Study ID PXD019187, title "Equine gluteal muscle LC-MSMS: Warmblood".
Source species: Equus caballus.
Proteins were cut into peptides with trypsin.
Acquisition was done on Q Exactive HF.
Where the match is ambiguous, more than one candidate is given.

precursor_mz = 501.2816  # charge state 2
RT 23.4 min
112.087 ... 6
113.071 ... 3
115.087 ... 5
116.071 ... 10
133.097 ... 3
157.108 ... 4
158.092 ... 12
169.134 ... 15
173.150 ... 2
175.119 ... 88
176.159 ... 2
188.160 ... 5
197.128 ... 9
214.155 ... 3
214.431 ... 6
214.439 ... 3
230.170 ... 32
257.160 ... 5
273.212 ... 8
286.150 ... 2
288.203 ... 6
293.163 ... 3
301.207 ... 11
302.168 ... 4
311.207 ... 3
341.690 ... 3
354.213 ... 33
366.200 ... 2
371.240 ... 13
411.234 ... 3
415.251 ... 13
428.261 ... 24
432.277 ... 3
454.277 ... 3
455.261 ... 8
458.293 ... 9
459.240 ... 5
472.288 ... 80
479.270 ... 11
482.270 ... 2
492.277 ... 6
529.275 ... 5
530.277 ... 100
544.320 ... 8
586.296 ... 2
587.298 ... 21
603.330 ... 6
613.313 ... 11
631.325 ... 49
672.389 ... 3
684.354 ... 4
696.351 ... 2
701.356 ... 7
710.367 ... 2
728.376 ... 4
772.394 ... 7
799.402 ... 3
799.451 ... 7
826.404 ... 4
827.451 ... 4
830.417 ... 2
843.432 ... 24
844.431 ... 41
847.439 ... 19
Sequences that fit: {"(+229.16)-ANDTPVR": "99%"}
Modified residues: a TMT 6/10/11-plex tag on the N-terminus | Calculated mass: 1000.5504 Da | Precursor mass error: -1.8 ppm | Intensity explained: 67% | Backbone bonds with an ion: 6 of 6 | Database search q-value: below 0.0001 | Taxon: Equus caballus | Neutral mass: 1000.549 Da | Residues the ladder does not order: none
Labelled peaks: 530.277 b3 | 175.119 y1 | 472.288 y4 | 631.325 b4 | 354.213 y3-17 | 230.170 whole tag | 169.134 PV-28 internal | 371.240 y3 | 415.251 b2 | 158.092 y1-17 | 301.207 b1 | 613.313 b4-18 | 197.128 PV internal | 273.212 a1 | 455.261 y4-17 | 799.451 a6 | 701.356 y6 | 112.087 immonium R-17 | 492.277 precursor-18^2 | 603.330 a4 | 257.160 y2-17 | 827.451 b6 | 157.108 y1-18 | 728.376 b5 | 454.277 y4-18 | 710.367 b5-18